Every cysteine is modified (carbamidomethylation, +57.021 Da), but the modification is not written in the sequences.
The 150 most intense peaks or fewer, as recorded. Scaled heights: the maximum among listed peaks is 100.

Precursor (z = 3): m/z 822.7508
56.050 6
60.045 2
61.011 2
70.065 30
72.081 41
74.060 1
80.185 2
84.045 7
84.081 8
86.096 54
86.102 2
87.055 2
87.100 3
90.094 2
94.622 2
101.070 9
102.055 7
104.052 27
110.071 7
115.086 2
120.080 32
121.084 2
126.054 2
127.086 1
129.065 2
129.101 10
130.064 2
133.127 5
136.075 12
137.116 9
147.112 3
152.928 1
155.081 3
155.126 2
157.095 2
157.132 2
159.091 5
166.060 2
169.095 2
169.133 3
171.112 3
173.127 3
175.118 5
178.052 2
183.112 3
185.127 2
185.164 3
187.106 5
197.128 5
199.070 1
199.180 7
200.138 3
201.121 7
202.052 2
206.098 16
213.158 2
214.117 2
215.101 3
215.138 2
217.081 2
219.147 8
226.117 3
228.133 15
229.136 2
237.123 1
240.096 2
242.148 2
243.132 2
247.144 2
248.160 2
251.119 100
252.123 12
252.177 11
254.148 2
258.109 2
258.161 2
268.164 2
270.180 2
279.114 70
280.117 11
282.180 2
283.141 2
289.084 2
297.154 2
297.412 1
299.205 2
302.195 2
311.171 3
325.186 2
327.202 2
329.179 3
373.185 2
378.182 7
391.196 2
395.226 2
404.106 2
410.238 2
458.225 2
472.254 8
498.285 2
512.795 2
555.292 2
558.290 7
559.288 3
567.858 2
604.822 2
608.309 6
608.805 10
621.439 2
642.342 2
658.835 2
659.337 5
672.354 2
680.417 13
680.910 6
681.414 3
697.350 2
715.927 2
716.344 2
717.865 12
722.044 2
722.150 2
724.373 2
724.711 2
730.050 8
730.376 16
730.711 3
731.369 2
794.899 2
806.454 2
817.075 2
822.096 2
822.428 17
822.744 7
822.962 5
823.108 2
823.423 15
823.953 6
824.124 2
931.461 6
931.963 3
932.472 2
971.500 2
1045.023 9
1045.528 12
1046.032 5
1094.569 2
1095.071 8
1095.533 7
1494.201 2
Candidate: MFVGGLSWDTSKKDLKDYFTK, 90%
Molecular formula: C114H172N26O33S; Calculated mass: 2465.2301 Da; Precursor mass error: +0.2 ppm; Matched intensity: 55%; Cleavages seen: 8 of 20; Protein: Heterogeneous nuclear ribonucleoprotein A/B (HNRNPAB, Q99729); Protein positions: 71-91; Species: Homo sapiens; Order not shown by the fragments: M1-F2, G4-L6, S7-W8, D9-D17
Labelled peaks:
| m/z | ion |
|---|---|
| 60.045 | S immonium |
| 72.081 | V immonium |
| 74.060 | y1^2+ |
| 84.081 | K-NH3 immonium |
| 86.096 | L/I immonium |
| 87.100 | L/I immonium M+1 |
| 104.052 | M immonium |
| 120.080 | F immonium |
| 121.084 | F immonium M+1 |
| 129.101 | y1-H2O |
| 136.075 | Y immonium |
| 147.112 | y1 |
| 157.095 | int. VG |
| 159.091 | W immonium |
| 171.112 | int. GL |
| 173.127 | int. LS-CO |
| 183.112 | int. LS-H2O |
| 199.070 | int. DT-H2O |
| 201.121 | int. LS |
| 214.117 | int. VGG |
| 217.081 | int. DT |
| 219.147 | int. FV-CO |
| 228.133 | int. GGL |
| 229.136 | int. GGL M+1 |
| 247.144 | int. FV |
| 248.160 | y2 |
| 251.119 | a2 |
| 252.123 | a2 M+1 |
| 279.114 | b2 |
| 280.117 | b2 M+1 |
| 327.202 | int. VGGL |
| 378.182 | b3 |
| 395.226 | y3 |
| 558.290 | y4 |
| 559.288 | y4 M+1 |
| 794.899 | y13^2+ |
| 817.075 | precursor-NH3^3+ |
| 822.744 | precursor^3+ |
| 931.461 | y15^2+ |
| 931.963 | y15^2+ M+1 |
| 932.472 | y15^2+ M+2 |
| 1045.023 | y18^2+ |
| 1045.528 | y18^2+ M+1 |
| 1046.032 | y18^2+ M+2 |
| 1094.569 | y19^2+ |

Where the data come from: Biological source: Homo sapiens. Sample details: strain: U2OS; material: cells; method: SILAC labelling, Q Exactive. Enzymatic digestion was performed using trypsin. Peptides were fragmented with HCD.